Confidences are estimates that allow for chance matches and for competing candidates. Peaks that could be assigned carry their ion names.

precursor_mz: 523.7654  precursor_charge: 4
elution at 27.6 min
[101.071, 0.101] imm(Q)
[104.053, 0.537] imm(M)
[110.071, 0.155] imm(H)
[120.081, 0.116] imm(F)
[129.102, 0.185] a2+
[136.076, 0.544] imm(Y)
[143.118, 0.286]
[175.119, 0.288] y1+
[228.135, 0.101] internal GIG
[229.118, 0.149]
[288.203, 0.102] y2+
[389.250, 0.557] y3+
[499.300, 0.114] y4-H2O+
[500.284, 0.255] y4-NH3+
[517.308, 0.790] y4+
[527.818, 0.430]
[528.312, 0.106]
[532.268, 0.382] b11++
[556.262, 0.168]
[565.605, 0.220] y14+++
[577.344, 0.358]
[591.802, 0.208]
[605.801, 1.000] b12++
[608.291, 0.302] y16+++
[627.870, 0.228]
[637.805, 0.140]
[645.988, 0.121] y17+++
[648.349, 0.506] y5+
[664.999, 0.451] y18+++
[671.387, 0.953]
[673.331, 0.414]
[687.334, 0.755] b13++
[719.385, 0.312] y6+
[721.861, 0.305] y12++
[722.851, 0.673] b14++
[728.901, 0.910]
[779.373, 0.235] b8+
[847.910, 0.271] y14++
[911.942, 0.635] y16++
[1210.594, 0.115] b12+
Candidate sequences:
1. VGIGAHDERGAFYAMQTLR	confident, 99%
Mods: none
Monoisotopic mass: 2091.0320 Da
Bonds covered: 14 of 18
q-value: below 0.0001
Protein's organism: Akkermansia muciniphila

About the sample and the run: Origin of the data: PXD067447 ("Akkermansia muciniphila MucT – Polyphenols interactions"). The specimen is from Akkermansia muciniphila ATCC BAA-835. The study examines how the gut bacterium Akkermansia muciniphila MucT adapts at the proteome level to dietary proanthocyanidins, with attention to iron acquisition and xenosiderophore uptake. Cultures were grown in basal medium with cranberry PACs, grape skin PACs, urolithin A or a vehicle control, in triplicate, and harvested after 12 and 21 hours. Experimental condition: strain: MucT (ATCC BAA-835); material: cells; medium: basal medium; treatment: vehicle control; time: 21 h. The peptides result from digestion with trypsin. Tandem mass spectra were obtained on Orbitrap Exploris 480 by means of HCD fragmentation.